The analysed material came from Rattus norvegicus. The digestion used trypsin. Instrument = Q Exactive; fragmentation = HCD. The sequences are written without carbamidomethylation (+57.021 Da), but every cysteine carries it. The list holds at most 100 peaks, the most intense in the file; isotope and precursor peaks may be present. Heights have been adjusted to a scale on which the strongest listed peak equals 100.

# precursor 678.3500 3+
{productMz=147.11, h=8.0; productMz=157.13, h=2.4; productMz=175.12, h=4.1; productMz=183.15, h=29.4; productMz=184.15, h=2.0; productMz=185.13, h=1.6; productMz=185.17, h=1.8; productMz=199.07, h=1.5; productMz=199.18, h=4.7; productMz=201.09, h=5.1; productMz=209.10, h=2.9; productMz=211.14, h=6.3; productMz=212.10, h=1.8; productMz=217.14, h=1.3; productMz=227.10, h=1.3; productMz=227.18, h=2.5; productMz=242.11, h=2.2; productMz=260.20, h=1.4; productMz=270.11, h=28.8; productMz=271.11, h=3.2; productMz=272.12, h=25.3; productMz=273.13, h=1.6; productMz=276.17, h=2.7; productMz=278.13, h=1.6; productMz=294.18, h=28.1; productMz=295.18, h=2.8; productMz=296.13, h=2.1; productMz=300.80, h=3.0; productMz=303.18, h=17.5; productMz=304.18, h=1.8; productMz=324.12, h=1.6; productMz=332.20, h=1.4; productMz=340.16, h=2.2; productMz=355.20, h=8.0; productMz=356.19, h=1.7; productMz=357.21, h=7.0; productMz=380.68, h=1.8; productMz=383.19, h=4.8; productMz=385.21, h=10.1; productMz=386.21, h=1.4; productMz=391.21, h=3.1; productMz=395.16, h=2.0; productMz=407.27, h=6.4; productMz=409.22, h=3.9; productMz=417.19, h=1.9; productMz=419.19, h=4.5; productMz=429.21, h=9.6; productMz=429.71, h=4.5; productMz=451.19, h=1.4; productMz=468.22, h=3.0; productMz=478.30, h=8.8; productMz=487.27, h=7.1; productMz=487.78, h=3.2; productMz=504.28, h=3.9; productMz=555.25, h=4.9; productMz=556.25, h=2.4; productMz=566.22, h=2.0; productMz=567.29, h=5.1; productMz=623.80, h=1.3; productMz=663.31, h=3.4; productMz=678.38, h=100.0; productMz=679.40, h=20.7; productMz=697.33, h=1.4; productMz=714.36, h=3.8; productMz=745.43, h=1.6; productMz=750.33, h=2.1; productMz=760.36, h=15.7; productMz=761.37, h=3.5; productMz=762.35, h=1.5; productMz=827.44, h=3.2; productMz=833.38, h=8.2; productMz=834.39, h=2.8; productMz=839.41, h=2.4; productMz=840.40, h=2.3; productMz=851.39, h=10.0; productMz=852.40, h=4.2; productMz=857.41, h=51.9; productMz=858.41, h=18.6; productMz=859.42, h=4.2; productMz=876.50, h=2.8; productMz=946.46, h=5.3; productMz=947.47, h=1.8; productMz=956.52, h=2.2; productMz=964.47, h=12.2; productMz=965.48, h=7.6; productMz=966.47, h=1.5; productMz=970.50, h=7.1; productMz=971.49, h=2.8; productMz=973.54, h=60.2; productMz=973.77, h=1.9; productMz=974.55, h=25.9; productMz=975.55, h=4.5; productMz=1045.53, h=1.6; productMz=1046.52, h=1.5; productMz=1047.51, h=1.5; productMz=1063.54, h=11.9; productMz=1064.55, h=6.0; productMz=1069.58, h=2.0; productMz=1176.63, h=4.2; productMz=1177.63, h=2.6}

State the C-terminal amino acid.
Arginine, symbol R.

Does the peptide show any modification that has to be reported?
No, nothing to report.

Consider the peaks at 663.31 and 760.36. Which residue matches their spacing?
With a residue mass of 97.05, proline (P) matches the gap of 97.05.

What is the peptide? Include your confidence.
1. AHSLPEDTLVLPPASSDQR | 0.99

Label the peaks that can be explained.
ion	m/z
y1	175.12
b2	209.10
b3-H2O	278.13
b3	296.13
y2	303.18
y2 13C	304.18
y7^2	380.68
b4-H2O	391.21
int. VLPP	407.27
b4	409.22
b8-H2O^2	417.19
y8^2	429.21
y8^2 13C	429.71
y6	663.31
b7	750.33
y7	760.36
y7 13C	761.37
b8-H2O	833.38
b8	851.39
b8 13C	852.40
y8	857.41
y8 13C	858.41
y8 13C2	859.42
b9-H2O	946.46
b9-H2O 13C	947.47
b9	964.47
b9 13C	965.48
b9 13C2	966.47
y9	970.50
b10-H2O	1045.53
b10	1063.54
b10 13C	1064.55
b11	1176.63
b11 13C	1177.63

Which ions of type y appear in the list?
y1, y2, y6, y7, y8 and y9.

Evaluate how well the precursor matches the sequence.
Since the calculated m/z is 678.3481, the error works out to +2.8 ppm.

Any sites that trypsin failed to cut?
Count: 0.